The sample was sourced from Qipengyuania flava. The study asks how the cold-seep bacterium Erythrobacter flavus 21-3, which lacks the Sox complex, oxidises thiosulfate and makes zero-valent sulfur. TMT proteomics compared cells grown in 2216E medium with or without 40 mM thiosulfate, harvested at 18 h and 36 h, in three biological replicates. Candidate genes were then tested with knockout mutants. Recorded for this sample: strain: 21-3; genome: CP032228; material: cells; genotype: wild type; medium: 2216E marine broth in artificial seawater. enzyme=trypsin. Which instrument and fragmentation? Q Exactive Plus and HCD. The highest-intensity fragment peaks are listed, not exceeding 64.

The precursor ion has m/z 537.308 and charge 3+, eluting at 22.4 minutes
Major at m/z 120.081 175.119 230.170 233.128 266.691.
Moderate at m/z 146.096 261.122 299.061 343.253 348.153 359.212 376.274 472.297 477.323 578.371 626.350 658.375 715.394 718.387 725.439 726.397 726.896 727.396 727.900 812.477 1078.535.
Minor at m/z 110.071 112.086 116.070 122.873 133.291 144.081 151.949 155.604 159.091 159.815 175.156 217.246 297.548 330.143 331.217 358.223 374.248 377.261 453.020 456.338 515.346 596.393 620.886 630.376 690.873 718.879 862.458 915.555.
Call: [TMT6plex]-EIWGFTDK[TMT6plex]R (very high, 99%)
PTMs: a TMT 6/10/11-plex tag on the N-terminus and a TMT 6/10/11-plex tag on K8
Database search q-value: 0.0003
Precursor neutral mass: 1608.902 Da
Ions assigned: imm(R-NH3) at 112.086, imm(F) at 120.081, imm(W) at 159.091, y1 at 175.119, whole tag at 230.170, y2^2 at 266.691, a1 at 331.217, b1 at 359.212, b2 at 472.297, y2-NH3 at 515.346, y8^2 at 626.350, a3 at 630.376, b3 at 658.375, b4 at 715.394, b5 at 862.458, b7 at 1078.535